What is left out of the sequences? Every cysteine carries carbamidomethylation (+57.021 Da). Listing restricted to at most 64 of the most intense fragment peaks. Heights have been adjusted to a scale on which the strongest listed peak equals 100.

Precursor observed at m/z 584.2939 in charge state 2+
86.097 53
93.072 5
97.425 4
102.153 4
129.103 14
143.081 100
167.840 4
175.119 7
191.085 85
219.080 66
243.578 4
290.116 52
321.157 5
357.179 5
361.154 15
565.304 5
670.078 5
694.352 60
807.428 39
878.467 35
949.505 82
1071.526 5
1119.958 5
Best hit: SMAAIENIYR (99%)
Modifications: none; Molecular formula: C50H82N14O16S; Monoisotopic mass: 1166.5754 Da; Error: -1.8 ppm; Explained intensity: 92%; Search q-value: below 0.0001; Source protein: Transcription termination factor FttA (fttA, A0A060HF22); Location: 151-160; Organism: Nitrososphaera viennensis; Stretches of unproven order: S1-M2, N7-Y9
Labelled peaks: 86.10 Imm-L/I | 143.08 internal AA | 175.12 y1 | 191.09 a2 | 219.08 b2 | 290.12 b3 | 321.16 y2-NH3 | 361.15 b4 | 565.30 y4 | 694.35 y5 | 807.43 y6 | 878.47 y7 | 949.51 y8

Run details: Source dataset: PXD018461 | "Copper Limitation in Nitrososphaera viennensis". Material from Nitrososphaera viennensis EN76 was analysed. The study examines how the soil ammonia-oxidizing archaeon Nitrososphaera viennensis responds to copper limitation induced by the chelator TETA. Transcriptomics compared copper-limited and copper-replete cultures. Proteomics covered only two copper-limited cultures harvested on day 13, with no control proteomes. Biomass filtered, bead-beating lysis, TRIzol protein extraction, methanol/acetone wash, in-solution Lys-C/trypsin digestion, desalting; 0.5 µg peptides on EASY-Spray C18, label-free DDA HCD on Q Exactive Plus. The proteins were cleaved with trypsin. Instrument = Q Exactive Plus. Fragment m/z values are singly charged equivalents where a charge could be assigned, and as recorded otherwise.